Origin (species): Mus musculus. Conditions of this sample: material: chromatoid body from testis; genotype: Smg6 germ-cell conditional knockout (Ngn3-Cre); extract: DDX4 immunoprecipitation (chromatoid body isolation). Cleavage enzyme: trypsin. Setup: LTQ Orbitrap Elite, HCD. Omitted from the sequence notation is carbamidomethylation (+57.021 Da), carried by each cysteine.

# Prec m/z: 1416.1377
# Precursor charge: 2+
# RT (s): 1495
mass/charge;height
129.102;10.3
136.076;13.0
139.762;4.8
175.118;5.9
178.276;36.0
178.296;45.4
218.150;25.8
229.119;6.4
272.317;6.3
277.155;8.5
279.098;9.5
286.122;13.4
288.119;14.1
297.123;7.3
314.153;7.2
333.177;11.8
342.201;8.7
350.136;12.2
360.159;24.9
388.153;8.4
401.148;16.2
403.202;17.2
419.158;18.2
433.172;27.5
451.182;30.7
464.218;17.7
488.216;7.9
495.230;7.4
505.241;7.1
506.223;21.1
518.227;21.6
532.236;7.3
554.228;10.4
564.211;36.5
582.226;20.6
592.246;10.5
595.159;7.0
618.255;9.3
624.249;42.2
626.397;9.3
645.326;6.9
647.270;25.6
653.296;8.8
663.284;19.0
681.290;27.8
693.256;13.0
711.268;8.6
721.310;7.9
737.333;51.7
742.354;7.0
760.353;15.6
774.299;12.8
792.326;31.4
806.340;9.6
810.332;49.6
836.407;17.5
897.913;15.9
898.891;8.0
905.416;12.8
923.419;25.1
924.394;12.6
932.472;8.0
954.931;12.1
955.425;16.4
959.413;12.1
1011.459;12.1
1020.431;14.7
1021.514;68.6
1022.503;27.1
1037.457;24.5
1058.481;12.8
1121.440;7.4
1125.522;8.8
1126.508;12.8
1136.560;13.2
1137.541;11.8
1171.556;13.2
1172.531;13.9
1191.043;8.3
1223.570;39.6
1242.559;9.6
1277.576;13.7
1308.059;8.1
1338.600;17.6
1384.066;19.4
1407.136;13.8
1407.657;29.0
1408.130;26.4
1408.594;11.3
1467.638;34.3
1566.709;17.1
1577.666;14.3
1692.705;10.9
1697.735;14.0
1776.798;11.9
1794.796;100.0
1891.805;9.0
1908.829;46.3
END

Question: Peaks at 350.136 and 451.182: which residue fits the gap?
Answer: The gap is 101.046, which matches threonine (T), residue mass 101.048.

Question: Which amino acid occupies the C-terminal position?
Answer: K, that is, lysine.

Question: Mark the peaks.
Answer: 129.102 = y1-H2O; 136.076 = Y immonium; 218.150 = y2; 229.119 = internal-VE; 279.098 = b2; 288.119 = internal-DAT; 333.177 = y3; 342.201 = internal-VEI; 350.136 = b3; 360.159 = internal-MVE; 403.202 = internal-ATMV; 419.158 = internal-DATM; 433.172 = b4-H2O; 451.182 = b4; 464.218 = y4; 554.228 = a5; 564.211 = b5-H2O; 582.226 = b5; 624.249 = y5; 653.296 = a6; 663.284 = b6-H2O; 681.290 = b6; 737.333 = y6; 792.326 = b7-H2O; 810.332 = b7; 836.407 = y7; 897.913 = y16^2; 905.416 = b8-H2O; 923.419 = b8; 954.931 = y17^2; 955.425 = y17^2 M+1; 1011.459 = y18^2; 1020.431 = b9-NH3; 1021.514 = y9; 1037.457 = b9; 1125.522 = y20^2; 1136.560 = y10; 1191.043 = y21^2; 1223.570 = y11; 1338.600 = y12; 1407.136 = precursor-H2O^2; 1467.638 = y13; 1566.709 = y14; 1697.735 = y15; 1776.798 = y16-H2O; 1794.796 = y16; 1891.805 = y17-NH3; 1908.829 = y17

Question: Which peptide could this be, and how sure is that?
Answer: YDATMVEINPMVEDSDGKVLCMDAK
Assignment confidence: confident
Lower-ranked matches: nothing close

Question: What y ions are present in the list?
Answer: y2, y3, y4, y5, y6, y7, y9, y10, y11, y12, y13, y14, y15, y16, y17, y18, y20 and y21.